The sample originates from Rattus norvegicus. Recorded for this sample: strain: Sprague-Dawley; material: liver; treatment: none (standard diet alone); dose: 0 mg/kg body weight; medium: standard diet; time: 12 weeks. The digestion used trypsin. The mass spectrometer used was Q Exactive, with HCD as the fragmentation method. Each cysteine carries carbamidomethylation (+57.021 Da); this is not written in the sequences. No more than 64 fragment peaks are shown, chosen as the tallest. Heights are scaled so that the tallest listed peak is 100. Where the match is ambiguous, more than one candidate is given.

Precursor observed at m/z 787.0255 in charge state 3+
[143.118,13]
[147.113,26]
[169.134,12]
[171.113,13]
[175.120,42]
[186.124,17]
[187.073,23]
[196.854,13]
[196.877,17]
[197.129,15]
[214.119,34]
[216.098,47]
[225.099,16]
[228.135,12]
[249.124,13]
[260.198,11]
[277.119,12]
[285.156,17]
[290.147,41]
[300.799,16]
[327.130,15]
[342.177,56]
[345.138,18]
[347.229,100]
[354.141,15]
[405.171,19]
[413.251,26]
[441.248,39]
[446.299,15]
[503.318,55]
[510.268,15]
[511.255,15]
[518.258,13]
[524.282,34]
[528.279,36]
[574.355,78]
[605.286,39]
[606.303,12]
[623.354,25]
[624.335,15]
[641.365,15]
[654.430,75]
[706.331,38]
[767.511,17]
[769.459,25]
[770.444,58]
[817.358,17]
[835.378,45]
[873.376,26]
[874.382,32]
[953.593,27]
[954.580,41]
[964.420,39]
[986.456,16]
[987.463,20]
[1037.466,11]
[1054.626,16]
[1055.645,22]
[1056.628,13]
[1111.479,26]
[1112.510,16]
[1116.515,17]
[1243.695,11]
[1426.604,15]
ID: NTEISFQLGEEFEETSIDDR
Est. probability: 99%
Molecular formula: C100H151N25O41 | Intensity explained: 25% | Backbone bonds with an ion: 12 of 19 | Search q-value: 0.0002 | Protein: Fatty acid-binding protein, brain (Fabp7, P55051) | Species: Rattus norvegicus
Fragment assignments: y1+ (175.120), b2+ (216.098), y2+ (290.147), b3-H2O+ (327.130), b3+ (345.138), y3+ (405.171), y4+ (518.258), y5+ (605.286), y6+ (706.331), y7-H2O+ (817.358), y7+ (835.378), y8+ (964.420), y9+ (1111.479), y12+ (1426.604)